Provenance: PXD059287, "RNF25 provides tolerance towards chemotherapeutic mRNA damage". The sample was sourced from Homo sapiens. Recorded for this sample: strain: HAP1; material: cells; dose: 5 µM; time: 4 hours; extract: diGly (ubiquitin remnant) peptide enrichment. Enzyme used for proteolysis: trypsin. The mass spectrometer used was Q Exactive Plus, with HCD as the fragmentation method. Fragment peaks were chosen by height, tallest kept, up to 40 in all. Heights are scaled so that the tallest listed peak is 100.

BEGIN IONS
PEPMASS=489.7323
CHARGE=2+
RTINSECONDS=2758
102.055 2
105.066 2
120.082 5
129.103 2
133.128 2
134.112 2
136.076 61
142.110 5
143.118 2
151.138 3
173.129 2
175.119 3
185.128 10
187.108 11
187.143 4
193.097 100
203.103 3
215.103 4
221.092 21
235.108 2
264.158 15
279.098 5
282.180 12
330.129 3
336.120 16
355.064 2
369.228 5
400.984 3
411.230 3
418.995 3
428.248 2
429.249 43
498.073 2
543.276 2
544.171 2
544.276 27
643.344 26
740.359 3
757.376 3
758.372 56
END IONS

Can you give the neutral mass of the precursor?
977.450 Da, calculated as (m/z − 1.00728) × 2.

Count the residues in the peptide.
Residue count: 8.

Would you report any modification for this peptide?
Yes, it carries a heavy SILAC label on R8.

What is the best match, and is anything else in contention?
GYDVDFPR(+10) (confidence 0.99)

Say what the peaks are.
120.082,imm. F
136.076,imm. Y
185.128,y1
187.108,internal DV-CO
193.097,a2
215.103,internal DV
221.092,b2
279.098,internal YD
282.180,y2
330.129,internal DVD
336.120,b3
429.249,y3
544.276,y4
643.344,y5
740.359,y6-H2O
758.372,y6

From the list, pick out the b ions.
b2 and b3.

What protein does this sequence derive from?
Glutamine--fructose-6-phosphate aminotransferase [isomerizing] 1 (GFPT1, Q06210), residues 683 to 690; it is shared, with other genes numbering 1.

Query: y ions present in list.
y1, y2, y3, y4, y5 and y6.

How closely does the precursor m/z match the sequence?
The calculated m/z comes out at 489.7314, for an error of +1.9 ppm.